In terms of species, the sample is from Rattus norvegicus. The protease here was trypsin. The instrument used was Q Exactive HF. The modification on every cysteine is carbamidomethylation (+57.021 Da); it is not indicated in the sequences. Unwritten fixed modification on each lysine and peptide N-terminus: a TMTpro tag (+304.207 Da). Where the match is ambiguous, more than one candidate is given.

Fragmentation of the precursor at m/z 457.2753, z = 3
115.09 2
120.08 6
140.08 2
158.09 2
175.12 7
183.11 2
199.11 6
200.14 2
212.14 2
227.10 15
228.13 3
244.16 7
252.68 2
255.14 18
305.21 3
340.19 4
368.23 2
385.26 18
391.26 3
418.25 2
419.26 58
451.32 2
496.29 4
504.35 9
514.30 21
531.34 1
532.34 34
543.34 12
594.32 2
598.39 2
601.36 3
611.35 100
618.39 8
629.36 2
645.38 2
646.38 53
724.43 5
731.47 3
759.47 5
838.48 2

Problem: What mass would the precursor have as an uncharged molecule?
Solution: With 1.00728 as the proton mass, (m/z − 1.00728) × 3 = 1368.804 Da.

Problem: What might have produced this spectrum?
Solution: NINLPEIPR
Estimated confidence: 99%

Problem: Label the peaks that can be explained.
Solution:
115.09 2 ?
120.08 6 ?
140.08 2 ?
158.09 2 y1-NH3
175.12 7 y1
183.11 2 ?
199.11 6 PE-CO internal
200.14 2 IN-CO internal
212.14 2 ?
227.10 15 PE internal
228.13 3 IN internal
244.16 7 ?
252.68 2 ?
255.14 18 y2-NH3
305.21 3 whole tag
340.19 4 LPE internal
368.23 2 y3-NH3
385.26 18 y3
391.26 3 a1
418.25 2 ?
419.26 58 b1
451.32 2 ?
496.29 4 y4-H2O
504.35 9 a2
514.30 21 y4
531.34 1 ?
532.34 34 b2
543.34 12 ?
594.32 2 y5-NH3
598.39 2 ?
601.36 3 ?
611.35 100 y5
618.39 8 a3
629.36 2 b3-NH3
645.38 2 ?
646.38 53 b3
724.43 5 y6
731.47 3 a4
759.47 5 b4
838.48 2 y7

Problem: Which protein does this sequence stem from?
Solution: Adaptor related protein complex 3 subunit sigma 2 (Ap3s2, A0A0G2K302), residues 180 to 188 (shared; other genes: 1).

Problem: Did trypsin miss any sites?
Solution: No site was missed.